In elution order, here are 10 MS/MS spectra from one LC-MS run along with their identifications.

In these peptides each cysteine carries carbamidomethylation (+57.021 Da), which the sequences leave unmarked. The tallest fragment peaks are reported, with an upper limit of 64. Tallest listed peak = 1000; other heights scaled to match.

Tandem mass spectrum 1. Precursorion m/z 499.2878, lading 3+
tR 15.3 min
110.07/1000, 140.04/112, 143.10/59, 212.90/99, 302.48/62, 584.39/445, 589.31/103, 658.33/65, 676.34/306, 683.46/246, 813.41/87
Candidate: GRFVESHVLARPK
Chance of being right: 90%
Labelled peaks:
m/z 110.07: imm(H)
m/z 584.39: y5+
m/z 589.31: b5+
m/z 658.33: b6-H2O+
m/z 676.34: b6+
m/z 683.46: y6+
m/z 813.41: b7+

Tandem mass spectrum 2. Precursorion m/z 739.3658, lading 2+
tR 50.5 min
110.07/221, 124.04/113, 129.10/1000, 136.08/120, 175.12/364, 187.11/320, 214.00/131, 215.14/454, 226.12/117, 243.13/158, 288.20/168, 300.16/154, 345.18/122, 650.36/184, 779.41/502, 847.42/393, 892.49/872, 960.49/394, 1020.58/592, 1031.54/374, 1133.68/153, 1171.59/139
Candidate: IEGM(+15.99)ALDDATNALK
Chance of being right: 90%
Labelled peaks:
m/z 129.10: y1-H2O+
m/z 215.14: a2+
m/z 243.13: b2+
m/z 300.16: b3+
m/z 847.42: y8+
m/z 960.49: y9+
m/z 1031.54: y10+
Further peaks fit a co-eluting peptide: VSGTLKLELAQYR, charge 2, m/z 739.42; its peaks: y1+ 175.12, b2+ 187.11, b4+ 345.18, y6+ 779.41, y7+ 892.49, y8+ 1020.58, y9+ 1133.68

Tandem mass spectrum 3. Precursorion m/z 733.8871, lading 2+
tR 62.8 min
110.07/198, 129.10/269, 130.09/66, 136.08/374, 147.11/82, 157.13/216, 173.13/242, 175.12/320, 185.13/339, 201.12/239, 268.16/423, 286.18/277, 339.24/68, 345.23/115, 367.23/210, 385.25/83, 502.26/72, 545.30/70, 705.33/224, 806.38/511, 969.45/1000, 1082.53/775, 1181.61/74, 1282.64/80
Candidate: LATVLYTCAEGLR
Chance of being right: 99%
Labelled peaks:
m/z 136.08: imm(Y)
m/z 157.13: a2+
m/z 173.13: internal-TV-CO
m/z 175.12: y1+
m/z 185.13: b2+
m/z 201.12: internal-TV
m/z 268.16: b3-H2O+
m/z 286.18: b3+
m/z 345.23: y3+
m/z 367.23: b4-H2O+
m/z 385.25: b4+
m/z 545.30: y5+
m/z 705.33: y6+
m/z 806.38: y7+
m/z 969.45: y8+
m/z 1082.53: y9+
m/z 1181.61: y10+
m/z 1282.64: y11+

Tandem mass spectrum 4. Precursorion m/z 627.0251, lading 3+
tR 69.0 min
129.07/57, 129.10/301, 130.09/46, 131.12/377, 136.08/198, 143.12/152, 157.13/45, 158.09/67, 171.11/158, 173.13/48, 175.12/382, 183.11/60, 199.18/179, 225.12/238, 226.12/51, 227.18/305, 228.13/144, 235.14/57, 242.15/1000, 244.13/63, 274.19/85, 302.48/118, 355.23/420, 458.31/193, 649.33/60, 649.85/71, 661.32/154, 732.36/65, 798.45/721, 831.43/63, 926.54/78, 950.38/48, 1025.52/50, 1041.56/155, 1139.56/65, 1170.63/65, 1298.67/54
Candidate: LQLLLGAEDKPQDAVLR
Chance of being right: 99%
Labelled peaks:
m/z 129.07: internal-GA
m/z 143.12: internal-LG-CO
m/z 158.09: y1-NH3+
m/z 171.11: internal-LG
m/z 175.12: y1+
m/z 199.18: internal-LL-CO
m/z 225.12: b2-NH3+
m/z 226.12: internal-PQ
m/z 227.18: internal-LL
m/z 242.15: b2+
m/z 244.13: internal-DK
m/z 355.23: b3+
m/z 458.31: y4+
m/z 649.85: y12++
m/z 798.45: y7+
m/z 926.54: y8+
m/z 1041.56: y9+
m/z 1298.67: y12+

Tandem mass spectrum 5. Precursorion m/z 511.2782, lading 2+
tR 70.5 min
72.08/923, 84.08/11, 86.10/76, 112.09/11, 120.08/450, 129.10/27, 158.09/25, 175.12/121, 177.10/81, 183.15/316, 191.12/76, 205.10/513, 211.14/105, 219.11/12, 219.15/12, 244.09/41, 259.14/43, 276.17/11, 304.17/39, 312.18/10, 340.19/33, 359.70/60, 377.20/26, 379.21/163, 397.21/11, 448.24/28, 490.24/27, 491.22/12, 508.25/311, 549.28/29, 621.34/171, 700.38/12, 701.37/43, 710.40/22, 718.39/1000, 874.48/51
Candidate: FGVPIEGFR
Chance of being right: 99%
Labelled peaks:
m/z 72.08: imm(V)
m/z 86.10: imm(L/I)
m/z 112.09: imm(R-NH3)
m/z 120.08: imm(F)
m/z 158.09: y1-NH3+
m/z 175.12: y1+
m/z 177.10: a2+
m/z 183.15: internal-PI-CO
m/z 205.10: b2+
m/z 211.14: internal-PI
m/z 276.17: a3+
m/z 304.17: b3+
m/z 340.19: internal-PIE
m/z 359.70: y6++
m/z 379.21: y3+
m/z 397.21: internal-PIEG
m/z 490.24: y4-H2O+
m/z 491.22: y4-NH3+
m/z 508.25: y4+
m/z 621.34: y5+
m/z 701.37: y6-NH3+
m/z 718.39: y6+
m/z 874.48: y8+

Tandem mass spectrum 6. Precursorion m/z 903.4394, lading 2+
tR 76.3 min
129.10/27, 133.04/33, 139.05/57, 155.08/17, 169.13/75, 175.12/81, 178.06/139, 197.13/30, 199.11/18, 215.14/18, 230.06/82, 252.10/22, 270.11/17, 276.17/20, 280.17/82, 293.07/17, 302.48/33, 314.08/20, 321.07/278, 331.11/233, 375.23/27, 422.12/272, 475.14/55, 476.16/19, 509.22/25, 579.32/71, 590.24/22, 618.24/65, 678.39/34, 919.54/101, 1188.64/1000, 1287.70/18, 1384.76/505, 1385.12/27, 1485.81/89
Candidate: CCTPVPGDQIVGFVTR
Chance of being right: 99%
Labelled peaks:
m/z 133.04: a1+
m/z 155.08: internal-PG
m/z 169.13: internal-PV-CO
m/z 175.12: y1+
m/z 197.13: internal-PV
m/z 199.11: internal-TP
m/z 270.11: internal-PGD
m/z 276.17: y2+
m/z 293.07: a2+
m/z 321.07: b2+
m/z 375.23: y3+
m/z 422.12: b3+
m/z 579.32: y5+
m/z 590.24: a5+
m/z 618.24: b5+
m/z 678.39: y6+
m/z 919.54: y8+
m/z 1188.64: y11+
m/z 1287.70: y12+
m/z 1384.76: y13+
m/z 1485.81: y14+

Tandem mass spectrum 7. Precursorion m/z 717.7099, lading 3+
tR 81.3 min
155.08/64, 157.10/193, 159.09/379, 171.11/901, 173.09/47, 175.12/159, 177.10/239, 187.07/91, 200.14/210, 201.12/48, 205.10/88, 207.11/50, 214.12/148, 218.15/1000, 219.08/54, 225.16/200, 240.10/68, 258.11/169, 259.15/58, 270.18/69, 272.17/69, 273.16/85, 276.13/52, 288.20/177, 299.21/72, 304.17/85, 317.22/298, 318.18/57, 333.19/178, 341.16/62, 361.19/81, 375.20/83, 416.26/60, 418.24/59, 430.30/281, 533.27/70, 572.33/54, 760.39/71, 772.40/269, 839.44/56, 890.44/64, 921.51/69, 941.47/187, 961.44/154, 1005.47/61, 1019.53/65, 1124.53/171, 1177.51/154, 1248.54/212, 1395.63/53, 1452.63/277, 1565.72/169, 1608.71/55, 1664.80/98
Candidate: IGVGFAGDLRDEGFATDIVAK
Chance of being right: 90%
Labelled peaks:
m/z 171.11: b2+
m/z 200.14: y2-H2O+
m/z 201.12: y2-NH3+
m/z 214.12: internal-GVG
m/z 218.15: y2+
m/z 270.18: b3+
m/z 299.21: y3-H2O+
m/z 304.17: internal-VGF
m/z 317.22: y3+
m/z 361.19: internal-GVGF
m/z 375.20: internal-VGFA
m/z 430.30: y4+
m/z 921.51: y9+
m/z 941.47: y18++
m/z 1019.53: y20++

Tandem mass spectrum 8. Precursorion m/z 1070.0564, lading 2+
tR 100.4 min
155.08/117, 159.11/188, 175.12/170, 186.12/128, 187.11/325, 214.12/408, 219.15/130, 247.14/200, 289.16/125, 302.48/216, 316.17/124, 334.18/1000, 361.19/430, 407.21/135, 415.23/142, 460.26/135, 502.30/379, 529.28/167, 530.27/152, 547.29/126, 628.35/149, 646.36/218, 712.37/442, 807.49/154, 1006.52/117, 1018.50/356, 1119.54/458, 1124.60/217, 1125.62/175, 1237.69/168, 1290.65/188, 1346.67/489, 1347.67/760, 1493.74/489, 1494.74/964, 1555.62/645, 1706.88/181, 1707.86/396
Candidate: SVFVNVFGGITACDAVANGIK
Chance of being right: 90%
Labelled peaks:
m/z 159.11: a2+
m/z 186.12: internal-VN-CO
m/z 187.11: b2+
m/z 214.12: internal-VN
m/z 219.15: internal-VF-CO
m/z 247.14: internal-VF
m/z 316.17: b3-H2O+
m/z 334.18: b3+
m/z 361.19: internal-FVN
m/z 415.23: b4-H2O+
m/z 460.26: internal-VFVN
m/z 502.30: y5+
m/z 529.28: b5-H2O+
m/z 530.27: b5-NH3+
m/z 547.29: b5+
m/z 628.35: b6-H2O+
m/z 646.36: b6+
m/z 1018.50: y10+
m/z 1119.54: y11+
m/z 1346.67: y14+
m/z 1347.67: y14+ 13C
m/z 1493.74: y15+

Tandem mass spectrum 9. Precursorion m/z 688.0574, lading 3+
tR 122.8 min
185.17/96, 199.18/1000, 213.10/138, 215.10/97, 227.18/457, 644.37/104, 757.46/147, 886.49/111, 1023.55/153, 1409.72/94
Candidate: LLVDVLSEGLHELGTLTPR
Chance of being right: 90%
Labelled peaks:
m/z 199.18: a2+
m/z 215.10: internal-VD
m/z 227.18: b2+
m/z 644.37: y6+
m/z 757.46: y7+
m/z 886.49: y8+
m/z 1023.55: y9+
m/z 1409.72: y13+

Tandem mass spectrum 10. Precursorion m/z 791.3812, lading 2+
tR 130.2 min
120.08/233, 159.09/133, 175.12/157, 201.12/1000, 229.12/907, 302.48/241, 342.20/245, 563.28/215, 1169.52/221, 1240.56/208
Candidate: DLLASWDAFWTEK
Chance of being right: 90%
Labelled peaks:
m/z 120.08: imm(F)
m/z 159.09: imm(W)
m/z 201.12: a2+
m/z 229.12: b2+
m/z 342.20: b3+
m/z 563.28: y4+
m/z 1169.52: y9+
m/z 1240.56: y10+

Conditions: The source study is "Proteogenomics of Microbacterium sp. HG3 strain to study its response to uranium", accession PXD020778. Source species: Microbacterium sp. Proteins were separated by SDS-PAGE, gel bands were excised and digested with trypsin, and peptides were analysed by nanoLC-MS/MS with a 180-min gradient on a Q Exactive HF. Sample details: strain: HG3. Digested with trypsin. Instrument used: Q Exactive HF.